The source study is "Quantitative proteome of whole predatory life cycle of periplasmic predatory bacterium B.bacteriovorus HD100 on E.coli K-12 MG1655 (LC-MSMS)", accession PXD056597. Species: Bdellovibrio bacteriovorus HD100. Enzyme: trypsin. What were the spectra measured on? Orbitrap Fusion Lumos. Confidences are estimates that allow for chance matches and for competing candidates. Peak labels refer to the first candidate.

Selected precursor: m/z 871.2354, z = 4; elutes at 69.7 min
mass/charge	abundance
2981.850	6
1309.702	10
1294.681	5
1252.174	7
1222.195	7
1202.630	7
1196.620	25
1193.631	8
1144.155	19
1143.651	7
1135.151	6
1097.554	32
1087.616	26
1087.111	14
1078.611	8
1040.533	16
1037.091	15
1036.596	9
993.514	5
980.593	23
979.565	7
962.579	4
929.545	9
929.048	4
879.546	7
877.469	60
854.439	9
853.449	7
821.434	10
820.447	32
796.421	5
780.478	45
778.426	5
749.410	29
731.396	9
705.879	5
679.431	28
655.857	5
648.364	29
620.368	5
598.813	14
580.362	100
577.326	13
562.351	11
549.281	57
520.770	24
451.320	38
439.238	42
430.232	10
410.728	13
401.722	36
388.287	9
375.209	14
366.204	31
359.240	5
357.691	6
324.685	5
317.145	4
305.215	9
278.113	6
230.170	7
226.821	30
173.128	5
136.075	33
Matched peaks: y1 = 451.320; y2 = 580.362; y3 = 679.431; y4 = 780.478; y5 = 879.546; y6 = 980.593; y11²⁺ = 929.048; y12²⁺ = 979.565; y13²⁺ = 1036.596; y14²⁺ = 1087.111; y15²⁺ = 1143.651; b3 = 577.326; b4 = 648.364; b5 = 749.410; b6 = 820.447; b7 = 877.469; b8 = 1040.533; b9 = 1097.554; b10 = 1196.620; b11 = 1309.702; y2-H2O = 562.351; y6-H2O = 962.579; y15-NH3²⁺ = 1135.151; b5-H2O = 731.396; b18-NH3²⁺ = 1193.631; a4 = 620.368; internal GYG = 278.113; internal TNT = 317.145; internal ITNT = 430.232; internal TDK[+304.2071]E = 778.426; imm. Y = 136.075; cleaved tag = 305.215; y11²⁺ iso1 = 929.545; y13²⁺ iso1 = 1037.091; y14²⁺ iso1 = 1087.616
Call: [+304.2071]-GTNATAGYGVITNTTDK[+304.2071]EVTVTVEK[+304.2071] (99%)
Elemental formula: C133[13C]21H256N32[15N]6O51
Theoretical neutral mass: 3480.9133 Da
Error: -0.2 ppm
Explained intensity: 63%
Bond coverage: 18 of 24
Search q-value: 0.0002
Protein match: Copper chaperone PCu(A)C (Bd3224, Q6MID7)
Location: 37-61
Species: Bdellovibrio bacteriovorus
Precursor neutral mass: 3480.912 Da
Order not fixed by the main ion series: G1-N3, T15-V19